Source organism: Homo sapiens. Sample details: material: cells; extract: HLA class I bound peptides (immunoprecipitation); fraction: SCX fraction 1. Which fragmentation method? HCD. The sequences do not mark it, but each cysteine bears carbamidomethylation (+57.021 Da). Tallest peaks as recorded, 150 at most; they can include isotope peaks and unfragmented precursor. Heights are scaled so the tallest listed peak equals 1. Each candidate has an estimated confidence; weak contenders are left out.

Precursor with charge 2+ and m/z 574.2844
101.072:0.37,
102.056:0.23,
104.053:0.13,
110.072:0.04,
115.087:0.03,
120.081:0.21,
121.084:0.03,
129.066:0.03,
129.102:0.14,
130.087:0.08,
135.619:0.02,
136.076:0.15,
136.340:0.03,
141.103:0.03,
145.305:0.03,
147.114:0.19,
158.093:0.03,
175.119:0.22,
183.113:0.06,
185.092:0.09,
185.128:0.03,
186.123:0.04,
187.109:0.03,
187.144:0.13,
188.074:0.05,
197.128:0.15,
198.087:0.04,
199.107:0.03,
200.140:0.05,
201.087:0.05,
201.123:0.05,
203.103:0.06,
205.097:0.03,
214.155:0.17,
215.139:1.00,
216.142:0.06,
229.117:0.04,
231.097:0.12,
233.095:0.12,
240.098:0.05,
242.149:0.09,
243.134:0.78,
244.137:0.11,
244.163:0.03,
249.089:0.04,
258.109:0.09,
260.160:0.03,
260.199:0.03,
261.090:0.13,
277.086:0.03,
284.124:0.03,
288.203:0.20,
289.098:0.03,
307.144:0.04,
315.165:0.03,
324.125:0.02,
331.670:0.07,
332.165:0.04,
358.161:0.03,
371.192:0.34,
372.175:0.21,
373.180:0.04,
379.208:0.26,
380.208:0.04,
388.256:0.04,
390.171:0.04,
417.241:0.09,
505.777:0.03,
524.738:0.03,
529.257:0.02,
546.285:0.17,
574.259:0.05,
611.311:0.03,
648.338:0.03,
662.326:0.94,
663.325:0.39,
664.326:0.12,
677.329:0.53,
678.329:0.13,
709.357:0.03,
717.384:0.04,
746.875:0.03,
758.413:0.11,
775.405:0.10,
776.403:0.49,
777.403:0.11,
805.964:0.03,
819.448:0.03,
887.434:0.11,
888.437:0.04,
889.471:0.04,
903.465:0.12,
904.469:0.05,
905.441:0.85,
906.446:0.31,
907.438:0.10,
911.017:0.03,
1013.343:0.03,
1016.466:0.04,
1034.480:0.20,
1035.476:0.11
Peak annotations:
y1 +R 175.119
y2 +L 288.203
y3 +E 417.241
y4 +Q(deam) 546.285
y5 +M 677.329
y6 +V 776.403
y7 +E 905.441
y8 +E 1034.480
b2 +LE 243.134
b3 +E 372.175
y1-NH3 158.093
y4-NH3 529.257
y7-H2O 887.434
y8-H2O 1016.466
a2 215.139
internal EV-CO 201.123
internal EV 229.117
internal MQ(deam)-CO 233.095
internal MQ(deam) 261.090
internal EEV 358.161
imm. E 102.056
imm. M 104.053
a2 isotope 216.142
b2 isotope 244.137
b3 isotope 373.180
y5 isotope 678.329
y6 isotope 777.403
y7-H2O isotope 888.437
y7 isotope 906.446
y8 isotope 1035.476
Sequence: LEEVMQ(deam)ELR (prob. 0.99)
Modifications: deamidation on Q6
Calculated mass: 1146.5591 Da
Matched intensity: 51%
Bond coverage: 8 of 8
Source protein: Coronin-1B (CORO1B, Q9BR76)
Protein positions: 453-461